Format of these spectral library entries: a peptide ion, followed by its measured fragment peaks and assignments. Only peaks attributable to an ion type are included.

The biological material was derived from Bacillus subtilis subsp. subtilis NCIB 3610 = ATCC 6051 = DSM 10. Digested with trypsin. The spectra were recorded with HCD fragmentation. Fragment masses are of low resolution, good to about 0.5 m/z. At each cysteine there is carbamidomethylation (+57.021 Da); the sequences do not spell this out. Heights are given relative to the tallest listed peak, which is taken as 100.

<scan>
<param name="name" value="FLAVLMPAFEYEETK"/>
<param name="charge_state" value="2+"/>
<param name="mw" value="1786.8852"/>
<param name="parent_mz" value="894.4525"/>
<mz>233.2 248.1 261.1 332.2 359.2 360.2 403.2 431.2 432.2 506.2 516.2 544.2 557.3 669.3 675.3 798.3 1016.5 1095.5 1113.5 1114.6</mz>
<i>45.0 4.5 71.0 87.0 4.9 7.5 26.7 28.2 5.9 10.0 11.0 17.1 7.4 16.5 4.5 7.8 5.8 7.2 100.0 51.5</i>
<ion>"a2" "y2" "b2" "b3" "y3-H2O" "y3-NH3" "a4" "b4" "b4 M+1" "y4" "a5" "b5" "y9 2+" "y5" "b6" "y6" "y8" "y9-H2O" "y9" "y9 M+1"</ion>
</scan>
Estimated confidence: confident

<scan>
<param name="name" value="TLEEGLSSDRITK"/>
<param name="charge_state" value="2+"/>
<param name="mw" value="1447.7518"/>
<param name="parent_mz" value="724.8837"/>
<mz>215.1 230.1 248.1 326.2 344.3 361.1 460.3 473.2 517.3 553.2 617.8 625.3 632.4 674.3 719.3 806.4 807.5 919.4 959.5 976.6 977.7 1071.5 1087.5 1088.4 1105.6 1106.7</mz>
<i>100.0 9.0 19.0 9.9 37.2 9.9 7.5 10.3 33.1 11.3 34.1 7.9 12.6 9.7 20.8 70.8 24.6 21.8 18.7 95.6 25.0 9.2 11.3 25.5 78.9 23.5</i>
<ion>"b2" "y2-H2O" "y2" "b3-H2O" "b3" "y3" "y8 2+" "b4" "y4" "y10 2+" "y11 2+" "b6-H2O" "y5" "y12 2+" "y6" "y7" "y7 M+1" "y8" "y9-NH3" "y9" "y9 M+1" "b10-NH3" "y10-H2O" "b10" "y10" "y10 M+1"</ion>
</scan>
Estimated confidence: confident

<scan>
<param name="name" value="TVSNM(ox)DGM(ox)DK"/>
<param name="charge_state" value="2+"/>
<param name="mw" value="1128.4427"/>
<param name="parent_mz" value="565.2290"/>
<mz>201.1 244.1 260.0 262.1 288.2 374.1 466.1 556.4 581.1 728.1 929.3 930.2</mz>
<i>29.9 10.2 16.5 14.0 100.0 16.5 23.7 38.1 15.4 12.2 42.9 21.8</i>
<ion>"b2" "y2-H2O" "a3" "y2" "b3" "a4" "y4" "precursor-H2O 2+" "y5" "y6" "y8" "y8 M+1"</ion>
</scan>
Estimated confidence: confident

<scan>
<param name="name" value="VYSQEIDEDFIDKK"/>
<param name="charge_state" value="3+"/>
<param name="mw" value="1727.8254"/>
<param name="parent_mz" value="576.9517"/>
<mz>235.2 258.2 263.0 275.2 372.2 390.2 391.2 503.2 505.3 589.2 650.3 651.3 690.6 734.2 765.3 766.4 894.4 895.3 1009.4 1122.5</mz>
<i>100.0 14.3 33.5 48.8 6.6 28.5 8.9 18.2 8.5 6.8 19.5 8.5 6.8 51.9 13.3 8.1 13.9 9.6 29.4 19.2</i>
<ion>"a2" "y2-NH3" "b2" "y2" "y3-H2O" "y3" "y3 M+1" "y4" "y8 2+" "b5-H2O" "y5" "y5 M+1" "y11 2+" "y12 2+" "y6" "y6 M+1" "y7" "y7 M+1" "y8" "y9"</ion>
</scan>
Estimated confidence: confident

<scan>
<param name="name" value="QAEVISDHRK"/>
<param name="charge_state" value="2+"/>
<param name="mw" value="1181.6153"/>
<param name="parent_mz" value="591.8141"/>
<mz>303.2 311.2 312.2 329.2 378.3 410.2 411.2 412.3 428.1 440.2 441.2 492.5 519.0 555.3 583.2 642.3 643.3 725.2 755.3 756.4 854.3 855.3 983.4 984.5 1054.5</mz>
<i>2.9 4.3 14.9 12.0 5.2 6.7 8.4 1.3 10.3 31.0 5.7 4.8 11.2 4.2 100.0 22.0 4.9 6.1 18.1 5.1 9.2 4.8 9.0 4.7 2.5</i>
<ion>"y2" "b3-H2O" "b3-NH3" "b3" "y6 2+" "b4-H2O" "b4-NH3" "b4-NH3 M+1" "b4" "y3" "y3 M+1" "y8 2+" "b9 2+ or y9-H2O 2+" "y4" "precursor-H2O 2+" "y5" "y5 M+1" "b7-H2O" "y6" "y6 M+1" "y7" "y7 M+1" "y8" "y8 M+1" "y9"</ion>
</scan>
Estimated confidence: confident

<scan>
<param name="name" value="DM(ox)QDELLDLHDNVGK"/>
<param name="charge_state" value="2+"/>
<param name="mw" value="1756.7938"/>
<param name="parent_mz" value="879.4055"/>
<mz>204.1 263.0 303.2 373.1 391.1 417.3 506.1 532.3 533.1 617.2 635.1 669.2 670.4 730.3 748.3 782.3 861.4 897.4 1010.5 1011.5 1123.5 1124.6</mz>
<i>87.8 100.0 28.2 41.6 49.3 47.5 45.4 62.2 14.9 26.2 42.1 82.7 20.9 15.5 17.2 79.8 24.8 98.1 71.0 26.6 43.1 24.4</i>
<ion>"y2" "b2" "y3" "b3-H2O" "b3" "y4" "b4" "y5" "y5 M+1" "b5-H2O" "b5" "y6" "y6 M+1" "b6-H2O" "b6 or y13 2+" "y7" "b7" "y8" "y9" "y9 M+1" "y10" "y10 M+1"</ion>
</scan>
Estimated confidence: confident